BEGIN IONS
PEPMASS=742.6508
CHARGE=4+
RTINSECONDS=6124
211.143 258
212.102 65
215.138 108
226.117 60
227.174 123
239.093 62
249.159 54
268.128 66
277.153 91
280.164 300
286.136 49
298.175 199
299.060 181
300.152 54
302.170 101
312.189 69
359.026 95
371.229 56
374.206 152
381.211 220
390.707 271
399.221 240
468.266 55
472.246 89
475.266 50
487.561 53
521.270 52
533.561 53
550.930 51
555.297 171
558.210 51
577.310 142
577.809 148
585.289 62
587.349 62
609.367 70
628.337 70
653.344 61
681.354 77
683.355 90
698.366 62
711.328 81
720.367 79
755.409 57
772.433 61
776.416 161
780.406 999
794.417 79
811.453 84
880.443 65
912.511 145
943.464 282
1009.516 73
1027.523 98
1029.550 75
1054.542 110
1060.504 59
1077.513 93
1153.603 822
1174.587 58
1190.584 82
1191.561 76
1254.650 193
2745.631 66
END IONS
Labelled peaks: {"468.266": "y4", "555.297": "y5 +S", "683.355": "y6 +Q", "780.406": "y7 +P", "390.707": "y7²⁺", "943.464": "y8 +Y", "1153.603": "y10 +PL", "577.310": "y10²⁺", "1254.650": "y11 +T", "776.416": "y14²⁺ +PSI", "227.174": "b2 +LL", "698.366": "b6", "811.453": "b7 +L", "1027.523": "b9 +SE", "1190.584": "b10 +Y", "794.417": "b7-NH3", "1009.516": "b9-H2O", "211.143": "int LP", "215.138": "int IT", "226.117": "int PQ", "249.159": "int YL-CO", "277.153": "int YL", "280.164": "int LPS-H2O", "298.175": "int LPS", "302.170": "int SIT", "312.189": "int ITP", "374.206": "int PLY", "399.221": "int PSIT", "577.809": "y10²⁺ M+1"}
Candidate peptides:
1. LLLDENLSEYLLPSITPLYPQSGHVR: 0.99
PTMs: none
Molecular formula: C136H215N33O41
Theoretical neutral mass: 2966.5753 Da
Error: -0.4 ppm
Matched intensity: 68%
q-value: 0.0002
Organism: Nitrospira moscoviensis
Observed mass: 2966.574 Da
Order taken from the database: L3-N6, S8-E9, P13-I15, P17-L18, G23-R26

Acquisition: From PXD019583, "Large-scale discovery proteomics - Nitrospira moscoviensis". Species sampled: Nitrospira moscoviensis. Sample conditions: run type: fraction series; strain: M-1; genome: NZ_CP011801.1; material: cells; medium: NOB mineral salts medium with nitrite; setting: membrane bioreactor, steady state; extract: soluble protein fraction, high pH reversed-phase fractionated; fraction: high pH fraction 7. The enzyme used for digestion was trypsin. MS/MS acquired on Q Exactive.